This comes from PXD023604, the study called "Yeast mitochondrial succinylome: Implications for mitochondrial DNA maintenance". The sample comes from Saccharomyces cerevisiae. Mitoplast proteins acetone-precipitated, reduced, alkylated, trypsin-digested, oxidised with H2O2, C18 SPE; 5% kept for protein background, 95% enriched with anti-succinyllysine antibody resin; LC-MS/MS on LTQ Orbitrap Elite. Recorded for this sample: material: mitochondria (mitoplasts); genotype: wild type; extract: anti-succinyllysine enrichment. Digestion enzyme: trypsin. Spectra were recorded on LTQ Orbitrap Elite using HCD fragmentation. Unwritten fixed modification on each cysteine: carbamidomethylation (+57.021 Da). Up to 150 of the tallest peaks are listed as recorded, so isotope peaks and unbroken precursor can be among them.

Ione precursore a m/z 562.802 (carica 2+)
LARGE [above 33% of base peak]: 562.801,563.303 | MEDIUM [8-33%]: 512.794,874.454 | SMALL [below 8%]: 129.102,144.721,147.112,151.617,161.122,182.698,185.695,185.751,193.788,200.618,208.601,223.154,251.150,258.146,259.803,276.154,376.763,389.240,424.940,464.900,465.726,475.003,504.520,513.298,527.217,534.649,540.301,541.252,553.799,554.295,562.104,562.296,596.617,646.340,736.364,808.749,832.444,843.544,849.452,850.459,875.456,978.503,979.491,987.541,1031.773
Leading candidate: HLK[+100.0160]EQLEK
Probability correct: 0.99
Calculated mass: 1123.5873 Da; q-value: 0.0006; Protein: F(1)-ATPase inhibitor IF(1), mitochondrial (INH1, P01097); Organism: Saccharomyces cerevisiae; Precursor neutral mass: 1123.589 Da; Order not fixed by the main ion series: E4-Q5
Annotation:
| m/z | ion |
|---|---|
| 562.801 | prec++ |
| 563.303 | prec++ iso1 |
| 874.454 | y6 |
| 987.541 | y7 |
| 978.503 | b7 |
| 251.150 | b2 |
| 849.452 | b6 |
| 554.295 | prec-NH3++ |
| 147.112 | y1 |
| 276.154 | y2 |
| 736.364 | b5 |
| 223.154 | a2 |
| 129.102 | y1-H2O |
| 875.456 | y6 iso1 |
| 553.799 | prec-H2O++ |
| 646.340 | y5 |
| 389.240 | y3 |
| 850.459 | b6 iso1 |
| 258.146 | y2-H2O |